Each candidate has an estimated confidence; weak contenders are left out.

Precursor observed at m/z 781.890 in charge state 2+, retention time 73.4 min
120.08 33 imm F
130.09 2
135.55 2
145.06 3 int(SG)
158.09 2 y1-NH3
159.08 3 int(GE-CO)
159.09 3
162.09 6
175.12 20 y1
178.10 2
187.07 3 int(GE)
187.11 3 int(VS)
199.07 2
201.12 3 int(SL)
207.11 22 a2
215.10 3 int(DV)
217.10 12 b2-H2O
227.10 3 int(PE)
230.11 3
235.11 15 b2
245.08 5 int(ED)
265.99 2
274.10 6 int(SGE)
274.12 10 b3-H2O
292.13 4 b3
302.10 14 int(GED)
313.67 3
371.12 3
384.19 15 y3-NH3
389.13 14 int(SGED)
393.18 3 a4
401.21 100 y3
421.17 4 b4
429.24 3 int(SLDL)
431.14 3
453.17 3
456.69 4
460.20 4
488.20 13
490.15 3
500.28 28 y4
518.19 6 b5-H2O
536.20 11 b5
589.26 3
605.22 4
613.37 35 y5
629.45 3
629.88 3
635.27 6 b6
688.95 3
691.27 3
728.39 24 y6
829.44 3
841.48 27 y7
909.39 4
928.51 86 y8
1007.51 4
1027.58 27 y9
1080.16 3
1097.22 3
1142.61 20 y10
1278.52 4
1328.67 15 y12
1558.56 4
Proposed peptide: FSGEDVSLDLVPER
Reliability: 99%
Formula: C68H107N17O25; Bonds covered: 11 of 13; Organism: Candidatus Thiodictyon; Order taken from the database: F1-S2, P12-E13

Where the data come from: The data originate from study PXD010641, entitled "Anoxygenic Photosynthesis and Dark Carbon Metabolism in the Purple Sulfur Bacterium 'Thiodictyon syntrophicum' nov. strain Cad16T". The biological material was derived from Candidatus Thiodictyon syntrophicum str. Cad16. Conditions of this sample: strain: Cad16T; genome: GCA_002813775.1; material: cells from in situ dialysis bag culture; medium: autotrophic Pfennig's medium II; setting: Lake Cadagno chemocline, in situ. Digestion protease: trypsin. MS instrument: Q Exactive | fragmentation: HCD.